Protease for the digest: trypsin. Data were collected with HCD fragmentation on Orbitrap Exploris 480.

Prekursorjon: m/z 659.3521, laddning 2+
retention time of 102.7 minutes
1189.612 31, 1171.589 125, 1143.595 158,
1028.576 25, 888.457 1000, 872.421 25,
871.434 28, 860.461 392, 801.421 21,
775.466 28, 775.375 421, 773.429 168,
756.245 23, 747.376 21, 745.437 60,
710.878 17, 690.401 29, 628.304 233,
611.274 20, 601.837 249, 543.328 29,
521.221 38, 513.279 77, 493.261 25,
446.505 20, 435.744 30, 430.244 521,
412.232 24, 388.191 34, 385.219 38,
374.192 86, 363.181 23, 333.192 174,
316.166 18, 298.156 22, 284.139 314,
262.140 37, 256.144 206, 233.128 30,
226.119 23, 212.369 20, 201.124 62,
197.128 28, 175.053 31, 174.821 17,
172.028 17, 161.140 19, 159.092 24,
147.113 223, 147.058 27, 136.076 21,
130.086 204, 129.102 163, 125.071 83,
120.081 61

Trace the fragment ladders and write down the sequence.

Given a precursor m/z of 659.3521 and a charge of 2+, the neutral mass equals 1316.690 Da.

y series, read from the C-terminus, beginning at water plus a proton (19.018):
y1 147.113: +128.095 = K
y2 333.192: +186.079 = W
y3 430.244: +97.052 = P
y4 543.328: +113.084 = L/I
y5 690.401: +147.073 = F
Step from the final y ion to the whole peptide (MH+): 627.30 = a gap of unknown composition

b series, read from the N-terminus, beginning at a proton (1.007):
b 385.219: +384.212 = a gap of unknown composition
b 513.279: +128.060 = Q
b 628.304: +115.025 = D
b 775.375: +147.071 = F
b 888.457: +113.082 = L/I
b 1171.589: +283.132 = a mass that would fit P + W
Remaining mass between the last b ion and MH+ - H2O: 128.10 = K

Reading, N- to C-terminus: [gap 384.212]QDFLPWK (unresolved stretches are given as masses). L = Leu or Ile.

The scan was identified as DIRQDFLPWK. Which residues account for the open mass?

Gap 384.212 -> DIR (384.212)
Calculated mass 1316.688 Da; observed 1316.690 Da.

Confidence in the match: 99%
Assigned peaks: immonium F = 120.08, y1-H2O = 129.10, y1-NH3 = 130.09, y1 = 147.11, immonium W = 159.09, a2 = 201.12, int(PW-CO) = 256.14, int(PW) = 284.14, y2-NH3 = 316.17, y2 = 333.19, b3 = 385.22, b6^2 = 388.19, y3-H2O = 412.23, y3 = 430.24, b8^2 = 493.26, b4 = 513.28, y4 = 543.33, y9^2 = 601.84, b5-NH3 = 611.27, b5 = 628.30, y5 = 690.40, a6 = 747.38, b6 = 775.38, a7 = 860.46, b7-NH3 = 871.43, b7 = 888.46, a9 = 1143.60, b9 = 1171.59